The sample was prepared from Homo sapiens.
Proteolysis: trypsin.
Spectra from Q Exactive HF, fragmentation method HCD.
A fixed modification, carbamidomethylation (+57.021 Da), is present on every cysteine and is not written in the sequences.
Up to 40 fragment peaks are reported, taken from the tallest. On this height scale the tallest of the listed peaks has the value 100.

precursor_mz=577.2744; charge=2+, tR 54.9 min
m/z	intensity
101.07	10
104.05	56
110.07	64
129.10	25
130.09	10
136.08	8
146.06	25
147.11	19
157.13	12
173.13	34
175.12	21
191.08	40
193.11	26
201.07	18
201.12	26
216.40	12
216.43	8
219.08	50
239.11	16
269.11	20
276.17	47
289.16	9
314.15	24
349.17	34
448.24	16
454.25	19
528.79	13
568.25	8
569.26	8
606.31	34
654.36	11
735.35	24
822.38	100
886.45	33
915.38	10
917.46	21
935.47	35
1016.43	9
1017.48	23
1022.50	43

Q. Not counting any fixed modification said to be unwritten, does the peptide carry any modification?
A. Nope.

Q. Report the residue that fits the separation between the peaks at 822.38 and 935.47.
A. They sit 113.09 apart, and that matches leucine or isoleucine (L/I) (residue mass 113.08).

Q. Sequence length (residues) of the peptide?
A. It contains 11 residues.

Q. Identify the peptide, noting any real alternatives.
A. MSISEGTVSDK
Confidence in the match: secure

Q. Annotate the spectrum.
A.
ion	m/z
imm. M	104.05
y1-H2O	129.10
y1-NH3	130.09
y1	147.11
internal-SI-CO	173.13
a2	191.08
b2-H2O	201.07
internal-SI	201.12
b2	219.08
b3-H2O	314.15
y3	349.17
y4	448.24
y6	606.31
y7	735.35
y8	822.38
y9-H2O	917.46
y9	935.47
y10	1022.50

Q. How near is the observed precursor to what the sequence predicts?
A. The m/z should be 577.2739 in theory, so the error is +0.9 ppm.

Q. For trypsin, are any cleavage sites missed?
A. There are none.

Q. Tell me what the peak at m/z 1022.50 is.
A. m/z 1022.50 is y10: the last 10 residues (SISEGTVSDK), charge 1+.